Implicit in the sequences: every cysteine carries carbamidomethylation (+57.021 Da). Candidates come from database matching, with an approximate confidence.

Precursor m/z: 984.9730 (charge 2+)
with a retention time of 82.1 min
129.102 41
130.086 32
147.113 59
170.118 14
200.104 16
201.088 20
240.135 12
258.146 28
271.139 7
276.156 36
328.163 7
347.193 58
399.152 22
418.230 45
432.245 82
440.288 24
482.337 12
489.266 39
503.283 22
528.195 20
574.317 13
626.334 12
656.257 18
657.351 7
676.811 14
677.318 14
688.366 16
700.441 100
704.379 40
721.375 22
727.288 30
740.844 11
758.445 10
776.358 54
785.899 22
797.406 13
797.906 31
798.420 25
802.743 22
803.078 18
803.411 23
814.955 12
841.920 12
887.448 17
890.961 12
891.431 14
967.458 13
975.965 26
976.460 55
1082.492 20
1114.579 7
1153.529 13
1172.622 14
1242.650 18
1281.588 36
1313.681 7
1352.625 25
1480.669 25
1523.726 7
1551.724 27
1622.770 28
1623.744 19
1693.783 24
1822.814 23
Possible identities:
* [-17.0265]-QSAEEQAQARAQAQAAAEK: 99%
Modifications: cyclisation to pyroglutamate on the N-terminus
Calculated mass: 1967.9297 Da
Protein match: Plectin (PLEC, Q15149)
Position in protein: 2256-2274
Order not shown by the fragments: Q1-E4, A9-R10
Peaks accounted for: 147.113 is y1+ +K, 276.156 is y2+ +E, 347.193 is y3+ +A, 418.230 is y4+ +A, 489.266 is y5+ +A, 688.366 is y7+ +AQ, 887.448 is y9+ +AQ, 1114.579 is y11+ +AR, 1242.650 is y12+ +Q, 1313.681 is y13+ +A, 657.351 is y13++, 721.375 is y14++ +Q, 785.899 is y15++ +E, 399.152 is b4+, 528.195 is b5+ +E, 656.257 is b6+ +Q, 727.288 is b7+ +A, 1082.492 is b10+ +QAR, 1153.529 is b11+ +A, 1281.588 is b12+ +Q, 1352.625 is b13+ +A, 676.811 is b13++, 1480.669 is b14+ +Q, 740.844 is b14++, 1551.724 is b15+ +A, 776.358 is b15++, 1622.770 is b16+ +A, 1693.783 is b17+ +A, 1822.814 is b18+ +E, 129.102 is y1-H2O+, 130.086 is y1-NH3+, 258.146 is y2-H2O+, 798.420 is y8-H2O+, 841.920 is y16-NH3++, 1523.726 is a15+, 975.965 is prec-H2O++, 976.460 is prec-NH3++, 200.104 is internal QA, 201.088 is internal AE, 271.139 is internal AQA, 328.163 is internal QAQ, 677.318 is b13++ iso1

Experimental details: Biological source: Homo sapiens. Conditions of this sample: method: Q Exactive, LC-MS/MS. Proteins were subjected to digestion with trypsin. Note that fragmentation was by HCD.